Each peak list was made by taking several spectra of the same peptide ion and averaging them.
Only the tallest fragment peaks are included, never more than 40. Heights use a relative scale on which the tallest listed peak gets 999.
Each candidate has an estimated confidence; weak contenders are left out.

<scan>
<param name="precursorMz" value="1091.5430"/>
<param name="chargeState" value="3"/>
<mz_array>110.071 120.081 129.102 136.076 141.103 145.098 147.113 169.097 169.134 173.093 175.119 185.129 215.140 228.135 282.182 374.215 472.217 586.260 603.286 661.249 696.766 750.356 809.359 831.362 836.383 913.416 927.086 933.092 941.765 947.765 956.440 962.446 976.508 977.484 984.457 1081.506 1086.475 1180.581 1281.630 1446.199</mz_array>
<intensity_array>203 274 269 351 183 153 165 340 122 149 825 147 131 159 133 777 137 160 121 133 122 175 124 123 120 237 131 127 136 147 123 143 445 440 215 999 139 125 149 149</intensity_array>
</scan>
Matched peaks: 120.08 = imm F | 136.08 = imm Y | 141.10 = int(PA-CO) | 145.10 = int(TA-CO) | 169.10 = int(PA) | 173.09 = int(TA) | 175.12 = y1 | 215.14 = int(IT) | 374.22 = y3 | 472.22 = y4-NH3 | 586.26 = y5-NH3 | 603.29 = y5 | 750.36 = y6 | 913.42 = y7 | 984.46 = y8 | 1081.51 = y9 | 1180.58 = y10 | 1281.63 = y11
Top hit: M(+15.99)KKTAEDYLGEPVTEAVITVPAYFNDAQR
P(correct): 0.90
Other candidates: n/a
Modifications: oxidation on M1
Elemental formula: C145H226N36O48S
Calculated mass: 3271.6071 Da
Intensity explained: 59%
Species: Escherichia coli
Order not fixed by the main ion series: M1-I18, N25-D26, A27-Q28

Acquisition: The sample was taken from Escherichia coli. Fragmentation by HCD.